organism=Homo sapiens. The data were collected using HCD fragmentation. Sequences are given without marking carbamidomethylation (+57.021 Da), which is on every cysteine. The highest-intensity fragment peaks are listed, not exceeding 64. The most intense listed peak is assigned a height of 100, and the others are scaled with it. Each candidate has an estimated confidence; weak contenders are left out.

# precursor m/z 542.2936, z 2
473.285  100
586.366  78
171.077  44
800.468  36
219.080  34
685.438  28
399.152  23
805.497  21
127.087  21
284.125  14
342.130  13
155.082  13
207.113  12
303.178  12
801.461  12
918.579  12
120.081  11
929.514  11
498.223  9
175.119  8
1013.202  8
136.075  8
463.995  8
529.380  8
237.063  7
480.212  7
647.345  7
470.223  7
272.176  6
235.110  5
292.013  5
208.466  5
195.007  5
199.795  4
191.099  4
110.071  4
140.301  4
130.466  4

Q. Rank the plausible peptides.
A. GPEDVLGLQR
Confidence: almost certain

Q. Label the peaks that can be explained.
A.
175.119,y1
303.178,y2
473.285,y4
586.366,y5
685.438,y6
800.468,y7
929.514,y8
155.082,b2
284.125,b3
399.152,b4
498.223,b5
480.212,b5-H2O
127.087,a2
470.223,a5
342.130,int PED

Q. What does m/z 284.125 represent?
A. At m/z 284.125 the ion is b3, which denotes the first 3 residues (GPE), charge 1+.

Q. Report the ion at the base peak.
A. For m/z 473.285, the assignment is y4: the last 4 residues (GLQR), charge 1+.